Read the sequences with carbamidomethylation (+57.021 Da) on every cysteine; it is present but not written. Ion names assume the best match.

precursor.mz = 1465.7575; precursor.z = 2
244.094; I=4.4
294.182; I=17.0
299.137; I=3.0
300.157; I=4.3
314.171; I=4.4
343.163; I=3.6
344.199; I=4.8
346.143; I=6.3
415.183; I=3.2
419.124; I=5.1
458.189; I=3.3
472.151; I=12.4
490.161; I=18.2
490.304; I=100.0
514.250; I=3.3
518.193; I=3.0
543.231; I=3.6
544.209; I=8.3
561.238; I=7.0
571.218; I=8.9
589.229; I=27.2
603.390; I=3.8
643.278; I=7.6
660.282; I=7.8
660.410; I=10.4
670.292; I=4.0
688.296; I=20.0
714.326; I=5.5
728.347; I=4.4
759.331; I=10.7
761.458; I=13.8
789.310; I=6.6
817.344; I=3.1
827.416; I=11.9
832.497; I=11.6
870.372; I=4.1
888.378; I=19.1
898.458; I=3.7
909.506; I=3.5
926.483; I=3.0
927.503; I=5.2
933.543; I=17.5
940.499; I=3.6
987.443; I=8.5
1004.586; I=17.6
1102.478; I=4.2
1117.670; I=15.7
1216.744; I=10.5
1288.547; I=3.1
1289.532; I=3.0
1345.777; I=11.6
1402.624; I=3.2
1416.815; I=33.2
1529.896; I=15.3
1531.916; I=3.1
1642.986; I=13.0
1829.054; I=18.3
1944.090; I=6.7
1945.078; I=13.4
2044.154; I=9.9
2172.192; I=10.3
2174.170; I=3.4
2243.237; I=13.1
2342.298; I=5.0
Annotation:
490.304,y_4+
1416.815,y_14+
589.229,b_6+
688.296,b_7+
888.378,b_9+
1829.054,y_18+
490.161,b_5+
1004.586,y_10+
933.543,y_9+
294.182,y_2+
1117.670,y_11+
1529.896,y_15+
761.458,y_7+
1945.078,y_19+ iso1
2243.237,y_22+
1642.986,y_16+
472.151,b_5-H2O+
1345.777,y_13+
832.497,y_8+
759.331,b_8+
1216.744,y_12+
660.410,y_6+
2172.192,y_21+
571.218,b_6-H2O+
987.443,b_10+
561.238,a_6+
1944.090,y_19+
346.143,internal-MDV
419.124,internal-GDMD
2342.298,y_23+
344.199,internal-PVF
314.171,internal-DVV
244.094,b_3+
300.157,internal-VAE
1102.478,b_11+
870.372,b_9-H2O+
670.292,b_7-H2O+
603.390,y_5+
415.183,internal-AEVD
1288.547,b_13+
Best match: AGDMDVVAEVDGELIAEVLATATGIPVFK
Estimated confidence: 99%
Modifications: none; Calculated monoisotopic mass: 2929.4994 Da; Precursor error: +0.3 ppm; Protein: ATP-dependent Clp protease ATP-binding subunit ClpC1 (clpC4, A0ABY3Z1N9); Observed mass: 2929.500 Da; Order not fixed by the main ion series: A1-D3, M4-D5, G12-E13, P26-V27, F28-K29

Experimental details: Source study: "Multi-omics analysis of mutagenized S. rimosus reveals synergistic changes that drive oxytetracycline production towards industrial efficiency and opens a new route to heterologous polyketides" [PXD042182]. The sample was prepared from Streptomyces rimosus subsp. rimosus. Sample details: material: cells. Digestion was done with trypsin. What were the spectra measured on? Q Exactive HF. Multiply charged fragments may be listed at their singly charged m/z, since the data were charge-deconvoluted.